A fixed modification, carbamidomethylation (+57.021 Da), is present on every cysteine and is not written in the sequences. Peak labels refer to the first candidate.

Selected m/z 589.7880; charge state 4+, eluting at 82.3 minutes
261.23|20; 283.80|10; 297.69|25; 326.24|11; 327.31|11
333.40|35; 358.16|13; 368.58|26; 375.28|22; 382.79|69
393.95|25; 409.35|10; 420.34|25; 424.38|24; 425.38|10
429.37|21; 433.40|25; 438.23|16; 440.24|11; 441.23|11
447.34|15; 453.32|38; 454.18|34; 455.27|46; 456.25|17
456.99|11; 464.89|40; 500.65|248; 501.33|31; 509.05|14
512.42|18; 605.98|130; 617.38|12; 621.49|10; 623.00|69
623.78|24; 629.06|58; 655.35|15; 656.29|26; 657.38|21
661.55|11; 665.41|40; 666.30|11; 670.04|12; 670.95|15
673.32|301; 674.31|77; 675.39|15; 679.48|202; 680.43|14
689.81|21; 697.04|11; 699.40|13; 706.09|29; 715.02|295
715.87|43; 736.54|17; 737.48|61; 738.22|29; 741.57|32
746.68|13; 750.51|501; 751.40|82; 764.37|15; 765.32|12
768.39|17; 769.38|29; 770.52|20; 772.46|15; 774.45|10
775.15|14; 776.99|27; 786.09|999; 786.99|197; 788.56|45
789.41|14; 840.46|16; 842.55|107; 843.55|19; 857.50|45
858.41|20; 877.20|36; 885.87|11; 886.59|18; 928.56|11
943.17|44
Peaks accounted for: y3 (375.28), y6 (673.32), y8 (857.50), b6 (665.41), b11++ (605.98), b12++ (679.48), b13++ (715.02), b14++ (750.51), b15++ (786.09), b16++ (842.55), b18++ (943.17), y4-NH3 (455.27), y6-NH3 (656.29), y7-NH3 (769.38), b14+++ or y10++ (500.65), y4-NH3 13C (456.25), b6 13C (666.30), y6 13C (674.31), y8 13C (858.41)
Possible peptides:
* RHDGQAVTTEDFAAAISNPNNK, probability 99%
Theoretical neutral mass: 2355.1203 Da; Error: +1.1 ppm; Cleavages seen: 9 of 21; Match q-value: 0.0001; Protein: Aminopeptidase N (pepN, Q6MK88); Location: 408-429; Species: Bdellovibrio bacteriovorus; Observed mass: 2355.123 Da

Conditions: Conditions of this sample: organism: Bdellovibrio bacteriovorus; material: cells; extract: sucrose gradient top fraction (soluble cytosolic proteins); method: LTQ Orbitrap Velos, CID, 120 min stepped gradient. Digestion was done with trypsin. Method used for fragmentation: CID. The fragment scans are low resolution (about ±0.5 m/z).